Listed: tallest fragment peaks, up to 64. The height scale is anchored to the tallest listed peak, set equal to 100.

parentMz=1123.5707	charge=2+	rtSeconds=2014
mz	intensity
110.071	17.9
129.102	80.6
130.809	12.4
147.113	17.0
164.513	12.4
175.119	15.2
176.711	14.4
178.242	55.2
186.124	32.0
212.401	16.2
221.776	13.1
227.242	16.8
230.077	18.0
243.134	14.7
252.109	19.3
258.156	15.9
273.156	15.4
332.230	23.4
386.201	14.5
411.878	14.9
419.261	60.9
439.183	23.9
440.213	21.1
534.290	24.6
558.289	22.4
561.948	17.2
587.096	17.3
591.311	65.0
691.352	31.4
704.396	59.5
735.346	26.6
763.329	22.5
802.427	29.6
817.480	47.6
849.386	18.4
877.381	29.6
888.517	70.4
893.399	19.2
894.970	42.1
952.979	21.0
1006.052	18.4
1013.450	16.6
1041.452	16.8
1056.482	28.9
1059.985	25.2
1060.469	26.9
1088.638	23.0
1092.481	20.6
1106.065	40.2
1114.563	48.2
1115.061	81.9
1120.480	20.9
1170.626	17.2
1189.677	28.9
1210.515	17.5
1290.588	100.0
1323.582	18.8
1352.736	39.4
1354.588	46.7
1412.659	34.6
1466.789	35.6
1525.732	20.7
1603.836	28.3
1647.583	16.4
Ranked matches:
1. QLTDGQHNYTSIALLGDSGKK [very high, 99%]
Mods: none
Molecular formula: C96H156N28O34
Calculated mass: 2245.1339 Da
Matched intensity: 53%
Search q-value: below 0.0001
Order not fixed by the main ion series: Q1-D4, G5-Q6, S11-I12, G19-K20
Annotation: y(1) +K = 147.113; y(3) +GK = 332.230; y(4) +S = 419.261; y(5) +D = 534.290; y(6) +G = 591.311; y(7) +L = 704.396; y(8) +L = 817.480; y(9) +A = 888.517; y(11) +SI = 1088.638; y(12) +T = 1189.677; y(13) +Y = 1352.736; y(14) +N = 1466.789; y(15) +H = 1603.836; y(15)²⁺ = 802.427; y(17)²⁺ +GQ = 894.970; y(1)-H2O = 129.102; b(4)-H2O = 440.213; b(8)-NH3 = 877.381; b(13)-NH3 = 1412.659; b(14)-NH3 = 1525.732; p-H2O²⁺ = 1114.563; p-NH3²⁺ = 1115.061; internal GK = 186.124; internal HN = 252.109; internal SGK = 273.156; immonium H = 110.071

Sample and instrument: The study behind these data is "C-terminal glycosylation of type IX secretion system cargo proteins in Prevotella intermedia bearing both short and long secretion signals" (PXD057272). The biological material was derived from Prevotella intermedia ATCC 25611 = DSM 20706. The study characterises C-terminal glycosylation and signal cleavage of type IX secretion system cargo proteins in Prevotella intermedia, which carry short or long C-terminal signal domains. Membrane and outer membrane vesicle fractions were partially deglycosylated, separated by SDS-PAGE into gel segments and analysed by LC-MS/MS; culture fluid proteins below 10 kDa were analysed to locate cleavage sites. Experimental condition: strain: ATCC 25611; medium: brain-heart infusion and tryptic soy broth with hemin, vitamin K and cysteine; time: 24 h growth. Digestion enzyme: trypsin. Instrument for these spectra: Orbitrap Fusion Lumos.